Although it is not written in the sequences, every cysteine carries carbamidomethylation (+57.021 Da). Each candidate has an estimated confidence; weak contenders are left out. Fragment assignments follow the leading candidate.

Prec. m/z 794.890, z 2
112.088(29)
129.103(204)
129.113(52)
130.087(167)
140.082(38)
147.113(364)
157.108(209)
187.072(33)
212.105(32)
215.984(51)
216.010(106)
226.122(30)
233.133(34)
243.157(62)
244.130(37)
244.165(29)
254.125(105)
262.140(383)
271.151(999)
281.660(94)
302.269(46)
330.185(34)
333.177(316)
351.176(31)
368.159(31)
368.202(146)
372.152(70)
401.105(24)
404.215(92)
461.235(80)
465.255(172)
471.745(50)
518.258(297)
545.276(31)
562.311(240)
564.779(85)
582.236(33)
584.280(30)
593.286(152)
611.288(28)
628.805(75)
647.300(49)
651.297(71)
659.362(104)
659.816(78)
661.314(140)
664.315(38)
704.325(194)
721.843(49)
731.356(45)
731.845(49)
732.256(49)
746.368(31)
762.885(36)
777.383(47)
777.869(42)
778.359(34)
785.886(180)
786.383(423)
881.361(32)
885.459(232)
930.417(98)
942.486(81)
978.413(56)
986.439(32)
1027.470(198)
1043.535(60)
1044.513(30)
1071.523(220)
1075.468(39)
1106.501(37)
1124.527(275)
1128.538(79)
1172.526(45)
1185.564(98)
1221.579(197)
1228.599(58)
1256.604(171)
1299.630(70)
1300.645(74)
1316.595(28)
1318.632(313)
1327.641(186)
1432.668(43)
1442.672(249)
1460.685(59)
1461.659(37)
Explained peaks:
y(1) +K 147.113
y(2) +D 262.140
y(3) +A 333.177
y(4) +A 404.215
y(5) +G 461.235
y(6) +G 518.258
y(7) +E 647.300
y(8) +G 704.325
y(10) +PE 930.417
y(11) +P 1027.470
y(12) +P 1124.527
y(13) +P 1221.579
y(13)++ 611.288
y(14) +P 1318.632
y(14)++ 659.816
y(15) +N 1432.668
b(2) +RN 271.151
b(3) +P 368.202
b(4) +P 465.255
b(5) +P 562.311
b(6) +P 659.362
b(8) +PE 885.459
b(9) +G 942.486
b(9)++ 471.745
b(10) +E 1071.523
b(11) +G 1128.538
b(11)++ 564.779
b(12) +G 1185.564
b(12)++ 593.286
b(13) +A 1256.604
b(13)++ 628.805
b(14) +A 1327.641
b(15) +D 1442.672
b(15)++ 721.843
y(1)-H2O 129.103
y(1)-NH3 130.087
y(2)-H2O 244.130
b(2)-NH3 254.125
b(3)-NH3 351.176
b(12)-H2O++ 584.280
a(1) 129.113
a(2) 243.157
a(10) 1043.535
parent-H2O++ 785.886
parent-NH3++ 786.383
int. EG 187.072
int. NP 212.105
Imm-R-NH3 112.088
Proposed sequence: RNPPPPPEGEGGAADK (0.99)
Molecular formula: C67H105N21O24
Calculated monoisotopic mass: 1587.7641 Da
Bond coverage: 14 of 15
Organism: Ectocarpus siliculosus
Order taken from the database: P7-E8

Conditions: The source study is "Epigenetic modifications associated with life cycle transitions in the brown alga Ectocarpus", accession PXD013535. Taxon: Ectocarpus siliculosus. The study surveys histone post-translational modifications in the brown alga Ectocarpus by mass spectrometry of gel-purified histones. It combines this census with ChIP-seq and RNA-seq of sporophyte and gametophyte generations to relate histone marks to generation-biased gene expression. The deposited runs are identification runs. Recorded for this sample: strain: Ec32; material: histones from isolated nuclei; extract: acid-extracted histones, SDS-PAGE gel band, protease digest. The proteins underwent trypsin digestion. Acquired on Q Exactive HF-X with HCD.